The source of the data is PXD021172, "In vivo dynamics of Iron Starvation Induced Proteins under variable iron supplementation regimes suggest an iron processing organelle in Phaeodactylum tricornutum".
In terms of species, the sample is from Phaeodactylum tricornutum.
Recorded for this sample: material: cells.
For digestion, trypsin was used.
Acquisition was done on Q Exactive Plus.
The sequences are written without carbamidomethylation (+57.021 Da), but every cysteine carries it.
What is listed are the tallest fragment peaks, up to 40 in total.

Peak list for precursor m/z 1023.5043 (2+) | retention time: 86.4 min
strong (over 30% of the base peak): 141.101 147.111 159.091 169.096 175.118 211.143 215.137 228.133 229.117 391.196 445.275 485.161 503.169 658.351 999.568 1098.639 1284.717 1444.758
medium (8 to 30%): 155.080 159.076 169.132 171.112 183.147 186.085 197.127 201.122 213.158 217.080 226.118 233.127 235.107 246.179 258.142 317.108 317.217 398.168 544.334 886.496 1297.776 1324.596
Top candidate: SGGDADVCWVLNDLVQAVK (0.99)
Calculated monoisotopic mass: 2044.9888 Da | Error: +2.6 ppm | Cleavages seen: 12 of 18 | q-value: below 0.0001 | Protein: Vacuolar protein sorting-associated protein 35 (PHATR_43830, B5Y4G7) | Location: 469-487 | Order taken from the database: S1-D4, A5-D6, N12-L14
Peak identities:
147.11 y1
159.09 imm. W
246.18 y2
317.11 b4
317.22 y3
445.28 y4
485.16 b6-H2O
503.17 b6
544.33 y5
886.50 y8
999.57 y9
1098.64 y10
1284.72 y11
1444.76 y12